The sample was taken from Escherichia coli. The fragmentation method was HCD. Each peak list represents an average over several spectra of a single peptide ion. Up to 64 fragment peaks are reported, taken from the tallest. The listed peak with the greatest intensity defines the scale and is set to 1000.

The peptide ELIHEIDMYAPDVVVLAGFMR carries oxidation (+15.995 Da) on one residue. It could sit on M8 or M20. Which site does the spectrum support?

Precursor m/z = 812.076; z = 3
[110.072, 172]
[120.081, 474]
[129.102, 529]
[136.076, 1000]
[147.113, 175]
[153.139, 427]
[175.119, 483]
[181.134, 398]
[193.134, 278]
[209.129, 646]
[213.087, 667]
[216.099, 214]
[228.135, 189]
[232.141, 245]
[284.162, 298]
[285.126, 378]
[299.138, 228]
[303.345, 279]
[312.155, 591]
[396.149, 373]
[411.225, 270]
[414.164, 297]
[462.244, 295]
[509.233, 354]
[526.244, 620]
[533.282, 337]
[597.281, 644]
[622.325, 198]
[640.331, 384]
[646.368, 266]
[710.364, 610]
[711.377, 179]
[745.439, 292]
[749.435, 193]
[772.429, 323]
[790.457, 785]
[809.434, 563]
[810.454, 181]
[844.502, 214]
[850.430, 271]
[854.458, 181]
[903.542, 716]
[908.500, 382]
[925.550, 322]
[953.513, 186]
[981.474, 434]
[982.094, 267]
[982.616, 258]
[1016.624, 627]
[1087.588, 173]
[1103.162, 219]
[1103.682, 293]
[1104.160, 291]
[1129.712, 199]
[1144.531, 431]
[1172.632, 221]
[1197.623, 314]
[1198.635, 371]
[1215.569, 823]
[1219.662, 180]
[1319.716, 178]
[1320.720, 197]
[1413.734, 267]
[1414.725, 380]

With the modification at M20, the peptide reads ELIHEIDMYAPDVVVLAGFM[Oxidation]R. The observation of y4 at 526.244, y5 at 597.281 and b10 at 1215.569 is consistent with M20 and inconsistent with M8.

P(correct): 99%
Fragment ions:
110.07,imm. H
120.08,imm. F
136.08,imm. Y
175.12,y1
312.16,internal PDV
411.23,internal PDVV
462.24,y4-CH4SO
526.24,y4
533.28,y5-CH4SO
597.28,y5
622.33,b5
646.37,y6-CH4SO
710.36,y6
711.38,y6 M+1
745.44,y7-CH4SO
809.43,y7
844.50,y8-CH4SO
850.43,b7
908.50,y8
981.47,b8
1144.53,b9
1215.57,b10
1219.66,y11